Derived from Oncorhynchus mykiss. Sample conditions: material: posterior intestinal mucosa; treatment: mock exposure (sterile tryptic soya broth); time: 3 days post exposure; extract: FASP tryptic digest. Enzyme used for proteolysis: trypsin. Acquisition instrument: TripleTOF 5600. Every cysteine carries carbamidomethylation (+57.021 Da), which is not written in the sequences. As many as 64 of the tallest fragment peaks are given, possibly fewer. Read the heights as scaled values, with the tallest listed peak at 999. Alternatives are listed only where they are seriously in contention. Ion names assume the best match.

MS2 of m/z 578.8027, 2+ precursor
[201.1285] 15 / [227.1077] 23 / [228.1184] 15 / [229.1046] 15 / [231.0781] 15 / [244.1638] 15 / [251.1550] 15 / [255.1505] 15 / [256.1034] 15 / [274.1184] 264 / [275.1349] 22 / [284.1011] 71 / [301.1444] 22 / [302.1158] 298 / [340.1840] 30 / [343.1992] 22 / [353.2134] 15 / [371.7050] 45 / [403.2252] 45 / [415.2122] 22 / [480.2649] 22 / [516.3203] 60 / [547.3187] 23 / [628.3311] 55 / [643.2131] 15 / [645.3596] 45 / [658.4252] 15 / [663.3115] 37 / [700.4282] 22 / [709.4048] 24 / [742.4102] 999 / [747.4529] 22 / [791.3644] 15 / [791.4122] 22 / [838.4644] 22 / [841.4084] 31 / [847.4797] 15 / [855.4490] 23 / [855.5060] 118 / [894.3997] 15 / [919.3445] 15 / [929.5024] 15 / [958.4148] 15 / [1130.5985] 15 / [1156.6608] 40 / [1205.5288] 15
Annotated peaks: 403.2252 = y(3) +VER | 516.3203 = y(4) +L | 645.3596 = y(5) +E | 742.4102 = y(6) +P | 371.7050 = y(6)(2+) | 855.5060 = y(7) +L | 302.1158 = b(2) +DW | 628.3311 = y(5)-17 | 838.4644 = y(7)-17 | 284.1011 = b(2)-18 | 274.1184 = a(2)
Candidate: DWLPELVER - 99%
PTMs: none
Molecular formula: C53H81N13O16
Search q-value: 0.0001
Protein match: Methylmalonate-semialdehyde/malonate-semialdehyde dehydrogenase [acylating], mitochondrial (LOC110522458, A0A8C7LUT5)
Neutral mass: 1155.591 Da
Order not shown by the fragments: D1-W2, V7-R9